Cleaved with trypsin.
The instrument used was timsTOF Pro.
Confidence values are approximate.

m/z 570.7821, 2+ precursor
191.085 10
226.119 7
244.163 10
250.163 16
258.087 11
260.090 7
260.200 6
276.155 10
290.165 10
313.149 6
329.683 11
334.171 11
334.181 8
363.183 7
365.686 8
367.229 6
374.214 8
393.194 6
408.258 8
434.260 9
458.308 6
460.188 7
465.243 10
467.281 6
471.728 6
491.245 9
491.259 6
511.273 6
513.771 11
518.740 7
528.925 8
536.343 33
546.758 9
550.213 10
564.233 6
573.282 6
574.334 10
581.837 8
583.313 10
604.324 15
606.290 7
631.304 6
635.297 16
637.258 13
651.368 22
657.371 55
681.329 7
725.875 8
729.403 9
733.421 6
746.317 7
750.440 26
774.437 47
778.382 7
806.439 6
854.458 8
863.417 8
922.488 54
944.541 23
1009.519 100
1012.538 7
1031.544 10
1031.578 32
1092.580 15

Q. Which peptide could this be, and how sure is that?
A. MSGDVDYLLK 0.99

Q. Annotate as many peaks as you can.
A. 191.085 a2, 258.087 b3-H2O, 260.200 y2, 536.343 y4, 651.368 y5, 733.421 y6-NH3, 750.440 y6, 922.488 y8, 1009.519 y9

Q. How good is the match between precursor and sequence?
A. The error is -3.2 ppm relative to the theoretical m/z of 570.7839.

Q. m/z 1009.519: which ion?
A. m/z 1009.519: y9, the last 9 residues (SGDVDYLLK), charge 1+.

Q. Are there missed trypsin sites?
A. No site was missed.